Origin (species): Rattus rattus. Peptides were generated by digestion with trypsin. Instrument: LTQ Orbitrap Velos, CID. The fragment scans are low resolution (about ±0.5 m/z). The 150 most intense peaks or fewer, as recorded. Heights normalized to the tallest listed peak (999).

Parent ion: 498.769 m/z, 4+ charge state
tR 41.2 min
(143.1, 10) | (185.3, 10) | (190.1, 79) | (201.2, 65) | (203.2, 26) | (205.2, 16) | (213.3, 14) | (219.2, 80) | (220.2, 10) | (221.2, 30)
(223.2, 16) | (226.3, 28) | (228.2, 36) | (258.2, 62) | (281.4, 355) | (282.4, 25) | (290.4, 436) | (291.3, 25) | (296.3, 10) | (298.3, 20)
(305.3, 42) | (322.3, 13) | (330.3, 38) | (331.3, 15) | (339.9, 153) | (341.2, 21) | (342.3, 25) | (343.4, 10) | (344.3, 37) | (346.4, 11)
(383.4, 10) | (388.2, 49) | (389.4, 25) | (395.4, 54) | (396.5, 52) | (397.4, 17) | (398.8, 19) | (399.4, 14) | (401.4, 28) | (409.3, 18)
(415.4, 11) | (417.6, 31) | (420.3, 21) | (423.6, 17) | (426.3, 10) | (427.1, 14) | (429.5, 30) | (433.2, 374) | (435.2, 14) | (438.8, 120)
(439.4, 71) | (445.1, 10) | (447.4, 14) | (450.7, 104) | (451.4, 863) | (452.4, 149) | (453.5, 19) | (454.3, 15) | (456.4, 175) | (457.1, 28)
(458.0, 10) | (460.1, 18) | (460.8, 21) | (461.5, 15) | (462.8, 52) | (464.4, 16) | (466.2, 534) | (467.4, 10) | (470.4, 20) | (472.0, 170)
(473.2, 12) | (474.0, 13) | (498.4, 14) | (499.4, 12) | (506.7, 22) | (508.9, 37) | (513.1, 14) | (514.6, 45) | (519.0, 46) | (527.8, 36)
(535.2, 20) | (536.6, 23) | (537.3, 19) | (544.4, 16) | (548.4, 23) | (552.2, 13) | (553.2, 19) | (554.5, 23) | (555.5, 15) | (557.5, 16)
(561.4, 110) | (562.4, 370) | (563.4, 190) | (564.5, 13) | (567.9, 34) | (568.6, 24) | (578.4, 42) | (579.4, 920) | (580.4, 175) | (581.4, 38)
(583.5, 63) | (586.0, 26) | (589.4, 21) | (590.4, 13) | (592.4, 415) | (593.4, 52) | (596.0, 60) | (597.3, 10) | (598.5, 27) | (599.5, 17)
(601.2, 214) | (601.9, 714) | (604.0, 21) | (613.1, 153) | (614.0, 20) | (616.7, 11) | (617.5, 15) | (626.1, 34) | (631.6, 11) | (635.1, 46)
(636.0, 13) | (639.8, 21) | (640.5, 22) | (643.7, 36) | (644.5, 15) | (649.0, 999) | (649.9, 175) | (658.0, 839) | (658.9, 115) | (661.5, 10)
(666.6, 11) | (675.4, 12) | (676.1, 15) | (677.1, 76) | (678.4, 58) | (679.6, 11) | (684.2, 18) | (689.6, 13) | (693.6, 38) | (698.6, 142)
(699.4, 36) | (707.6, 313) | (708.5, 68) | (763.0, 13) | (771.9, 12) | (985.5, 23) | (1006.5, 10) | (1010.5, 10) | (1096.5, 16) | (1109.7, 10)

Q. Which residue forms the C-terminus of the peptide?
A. Lysine [K].

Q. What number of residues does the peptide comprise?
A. Residues: 11.

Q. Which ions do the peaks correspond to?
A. b8-18^2 (649.0); y2 (579.4); y1 (451.4); b8^2 (658.0); y2^2 (290.4); b7-18^2 (592.4); y1-18 (433.2); b9^2 (707.6); b7^2 (601.2); y2 iso1 (580.4); y3^2 (339.9); y1 iso1 (452.4); b9-18^2 (698.6); y2-18 (561.4); b1 (190.1); y3 (678.4); b5 (985.5); y5^2 (460.8); y3 iso1 (679.6)

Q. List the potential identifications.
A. (+42.01)-M(+15.99)TM(+15.99)DK(+304.21)SELVQK(+304.21)
Match confidence: 0.99

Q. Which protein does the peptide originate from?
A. 14-3-3 protein beta/alpha (Ywhab, P35213, Rattus norvegicus), residues 1 to 11.